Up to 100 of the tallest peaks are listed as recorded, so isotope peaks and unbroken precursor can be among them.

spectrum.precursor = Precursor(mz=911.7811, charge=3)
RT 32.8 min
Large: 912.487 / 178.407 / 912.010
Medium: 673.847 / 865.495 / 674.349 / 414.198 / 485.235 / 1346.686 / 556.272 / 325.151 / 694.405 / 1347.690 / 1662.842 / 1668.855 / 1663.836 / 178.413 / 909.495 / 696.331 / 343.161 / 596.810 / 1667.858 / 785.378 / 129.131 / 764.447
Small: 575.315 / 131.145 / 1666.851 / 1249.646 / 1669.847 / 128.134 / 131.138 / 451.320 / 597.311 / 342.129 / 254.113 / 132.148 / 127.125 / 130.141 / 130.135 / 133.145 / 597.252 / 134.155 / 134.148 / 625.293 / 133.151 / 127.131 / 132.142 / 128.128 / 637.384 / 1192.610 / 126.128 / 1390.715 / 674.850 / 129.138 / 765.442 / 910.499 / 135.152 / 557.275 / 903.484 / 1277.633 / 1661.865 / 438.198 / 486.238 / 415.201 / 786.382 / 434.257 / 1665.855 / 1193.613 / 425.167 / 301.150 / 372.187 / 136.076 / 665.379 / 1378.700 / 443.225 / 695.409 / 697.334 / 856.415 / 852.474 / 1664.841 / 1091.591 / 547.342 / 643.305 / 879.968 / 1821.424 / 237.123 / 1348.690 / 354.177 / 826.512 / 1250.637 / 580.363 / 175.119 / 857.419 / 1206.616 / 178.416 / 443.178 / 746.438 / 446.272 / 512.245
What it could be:
#1 (+42.01)-AASAAAASAAAASAASGSPGPGEGSAGGEK(+304.21): 0.99
Mods: acetylation on the N-terminus and a TMTpro tag on K30
Chemical formula: C105[13C]7H182N32[15N]2O45
Bond coverage: 15 of 29
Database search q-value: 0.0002
Species: Homo sapiens
Residues whose order the peaks leave open: A1-A4, A12-S18, P19-G20, P21-E23, S25-A26
Peak annotations: y1 (451.320) | y2 (580.363) | y3 (637.384) | y4 (694.405) | y6 (852.474) | y7 (909.495) | y10 (1192.610) | y10 2+ (596.810) | y12 (1346.686) | y12 2+ (673.847) | b4 (343.161) | b5 (414.198) | b6 (485.235) | b7 (556.272) | b8 (643.305) | b10 (785.378) | b11 (856.415) | b3-H2O (254.113) | b4-H2O (325.151) | b8-H2O (625.293) | b9-H2O (696.331) | internal ASAA (301.150) | internal PGPGE (438.198) | reporter ion (126.128) | reporter ion (127.125) | reporter ion (127.131) | reporter ion (128.128) | reporter ion (128.134) | reporter ion (129.131) | reporter ion (129.138) | reporter ion (130.135) | reporter ion (130.141) | reporter ion (131.138) | reporter ion (131.145) | reporter ion (132.142) | reporter ion (132.148) | reporter ion (133.145) | reporter ion (133.151) | reporter ion (134.148) | reporter ion (134.155) | reporter ion (135.152) | b5 13C (415.201) | b6 13C (486.238) | b7 13C (557.275) | y10 2+ 13C (597.311) | y12 2+ 13C (674.349) | y12 2+ 13C2 (674.850) | y4 13C (695.409) | b9-H2O 13C (697.334) | b10 13C (786.382) | b11 13C (857.419) | y7 13C (910.499) | y10 13C (1193.613) | y12 13C (1347.690) | y12 13C2 (1348.690)

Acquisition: The sample comes from Homo sapiens. The sample: strain: HCT116; material: cell lysate; extract: soluble fraction after 48-58 °C heat gradient; multiplexed treatments: water control, O-acetyl-ADP-ribose, ADP-ribose, nicotinamide, NAD, AMP (1 mM each). Digest: trypsin. The fragmentation method was HCD, and the measurements were made on Orbitrap Fusion Lumos.